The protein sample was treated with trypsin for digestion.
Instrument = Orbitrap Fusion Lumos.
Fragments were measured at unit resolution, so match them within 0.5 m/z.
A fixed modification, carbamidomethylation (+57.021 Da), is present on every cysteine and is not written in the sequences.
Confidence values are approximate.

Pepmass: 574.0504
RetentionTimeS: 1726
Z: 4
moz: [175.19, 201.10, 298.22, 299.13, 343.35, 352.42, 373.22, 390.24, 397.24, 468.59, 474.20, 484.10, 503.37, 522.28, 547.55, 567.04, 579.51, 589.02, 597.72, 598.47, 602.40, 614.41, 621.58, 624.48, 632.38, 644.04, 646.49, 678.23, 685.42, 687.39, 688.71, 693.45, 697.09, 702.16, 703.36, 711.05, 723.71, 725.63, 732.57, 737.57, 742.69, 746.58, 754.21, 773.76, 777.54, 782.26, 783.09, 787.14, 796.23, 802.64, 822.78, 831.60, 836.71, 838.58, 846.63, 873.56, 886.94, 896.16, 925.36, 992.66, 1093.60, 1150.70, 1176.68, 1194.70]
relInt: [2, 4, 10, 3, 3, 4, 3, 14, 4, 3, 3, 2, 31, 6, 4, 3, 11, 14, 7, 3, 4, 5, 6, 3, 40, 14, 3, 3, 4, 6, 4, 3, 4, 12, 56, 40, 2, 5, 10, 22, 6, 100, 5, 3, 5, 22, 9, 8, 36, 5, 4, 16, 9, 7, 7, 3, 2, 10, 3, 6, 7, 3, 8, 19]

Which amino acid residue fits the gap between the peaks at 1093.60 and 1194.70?
The gap equals 101.10 and corresponds to threonine (T), which has a residue mass of 101.05.

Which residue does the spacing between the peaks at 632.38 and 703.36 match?
The spacing comes out at 70.98. That corresponds to alanine (A), residue mass 71.04.

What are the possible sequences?
EVVEERLHTTPEAVAELNTR, probability 99%

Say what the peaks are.
- 746.58: b13++
- 703.36: y6
- 632.38: y5
- 711.05: b12++
- 796.23: b14++
- 503.37: y4
- 737.57: b13-H2O++
- 1194.70: b10
- 831.60: b15++
- 390.24: y3
- 589.02: b10-H2O++
- 702.16: b12-H2O++
- 896.16: b16++
- 787.14: b14-H2O++
- 1176.68: b10-H2O
- 1093.60: b9
- 992.66: b8
- 614.41: y5-H2O
- 201.10: a2
- 685.42: y6-H2O
- 873.56: y8
- 373.22: y3-NH3
- 646.49: b11++
- 175.19: y1

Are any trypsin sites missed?
Missed sites: 1, after R6.